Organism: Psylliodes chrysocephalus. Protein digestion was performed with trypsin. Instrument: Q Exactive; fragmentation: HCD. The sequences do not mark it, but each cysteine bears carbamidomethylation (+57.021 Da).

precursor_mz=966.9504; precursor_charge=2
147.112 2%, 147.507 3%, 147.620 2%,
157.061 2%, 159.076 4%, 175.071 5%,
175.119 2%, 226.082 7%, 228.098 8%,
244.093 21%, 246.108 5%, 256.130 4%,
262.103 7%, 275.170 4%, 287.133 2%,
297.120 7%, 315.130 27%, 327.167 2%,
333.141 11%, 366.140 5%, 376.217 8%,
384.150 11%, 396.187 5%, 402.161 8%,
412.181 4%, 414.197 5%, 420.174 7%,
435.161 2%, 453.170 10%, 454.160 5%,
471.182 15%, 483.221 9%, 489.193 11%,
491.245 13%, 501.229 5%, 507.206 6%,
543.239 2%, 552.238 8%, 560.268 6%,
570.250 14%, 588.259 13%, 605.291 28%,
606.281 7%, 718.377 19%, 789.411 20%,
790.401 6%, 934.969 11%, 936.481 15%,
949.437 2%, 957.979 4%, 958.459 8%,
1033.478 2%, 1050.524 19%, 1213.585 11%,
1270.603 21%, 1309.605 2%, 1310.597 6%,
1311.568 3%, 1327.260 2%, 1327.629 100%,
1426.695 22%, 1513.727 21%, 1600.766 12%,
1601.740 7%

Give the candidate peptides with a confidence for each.
SSSASSVGGYNFALNDTQK
Estimated probability: 0.99
Other possibilities: none close

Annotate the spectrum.
y12 1327.63, y5 605.29, b4-18 315.13, y13 1426.70, b3-18 244.09, y11 1270.60, y14 1513.73, y7 789.41, y9 1050.52, y6 718.38, y8 936.48, y4 491.25, b7-18 588.26, y15 1600.77, b6-18 489.19, b4 333.14, y10 1213.59, b5-18 402.16, int(SSA-18) 228.10, y3 376.22, b5 420.17, b7 606.28, b3 262.10, b6 507.21, b14-18 1310.60, int(SSA) 246.11, int(ALND) 414.20, b2 175.07, y2 275.17, int(SA) 159.08, b14-17 1311.57, y1 147.11, y12-18 1309.61, b2-18 157.06

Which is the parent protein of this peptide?
Medium-chain specific acyl-CoA dehydrogenase, mitochondrial (PSYICH_LOCUS7886, A0A9P0G9H5), residues 26 to 44.

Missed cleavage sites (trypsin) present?
The peptide contains none.

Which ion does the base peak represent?
m/z 1327.629 represents y12, namely the last 12 residues (GGYNFALNDTQK), charge 1+.

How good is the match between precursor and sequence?
The computed m/z is 966.9503; the error is therefore +0.1 ppm.